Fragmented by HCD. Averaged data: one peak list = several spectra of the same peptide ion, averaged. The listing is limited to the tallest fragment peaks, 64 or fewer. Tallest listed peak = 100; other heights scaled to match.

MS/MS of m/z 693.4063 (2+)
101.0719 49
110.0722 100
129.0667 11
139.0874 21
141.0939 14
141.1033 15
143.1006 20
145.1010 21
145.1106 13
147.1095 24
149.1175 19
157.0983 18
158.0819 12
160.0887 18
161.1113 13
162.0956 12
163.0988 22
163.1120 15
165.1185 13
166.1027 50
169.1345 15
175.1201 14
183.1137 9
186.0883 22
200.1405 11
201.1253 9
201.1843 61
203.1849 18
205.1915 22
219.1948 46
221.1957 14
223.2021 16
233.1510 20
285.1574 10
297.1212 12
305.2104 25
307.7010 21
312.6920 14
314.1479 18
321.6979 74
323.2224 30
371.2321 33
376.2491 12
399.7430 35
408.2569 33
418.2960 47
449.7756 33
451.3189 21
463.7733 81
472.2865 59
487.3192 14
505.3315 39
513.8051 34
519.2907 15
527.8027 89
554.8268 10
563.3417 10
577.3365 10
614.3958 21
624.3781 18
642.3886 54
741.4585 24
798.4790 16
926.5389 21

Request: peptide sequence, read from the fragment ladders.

Neutral precursor mass: 1384.798 Da, from m/z 693.4063 at charge 2+.

b series, N-terminal residue first, counted from a proton (1.007):
b1 418.2960: +417.2887 = L/I with the terminal +304.21
b2 505.3315: +87.0355 = S
b3 642.3886: +137.0571 = H
b4 741.4585: +99.0699 = V
b5 798.4790: +57.0205 = G
b6 926.5389: +128.0599 = Q
Last b ion to whole peptide (MH+, less water): 441.26 = an unread stretch

What the steps support is (itraq8)-LSHVGQ{441.26}; they leave the rest open. Read L as L or I.

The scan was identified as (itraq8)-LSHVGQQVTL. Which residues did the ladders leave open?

441.26 = QVTL (calculated 441.259)
The peptide's calculated mass is 1384.798 Da.

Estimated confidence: 0.99
Peak identities: Q immonium 101.07 | H immonium 110.07 | y(2) 233.15 | int VGQ 285.16 | whole tag 305.21 | int GQQ 314.15 | b(5)++ 399.74 | b(1) 418.30 | b(6)++ 463.77 | b(2)-H2O 487.32 | b(2) 505.33 | b(7)-NH3++ 519.29 | b(7)++ 527.80 | b(8)++ 577.34 | a(3) 614.40 | b(3)-H2O 624.38 | b(3) 642.39 | b(4) 741.46 | b(5) 798.48 | b(6) 926.54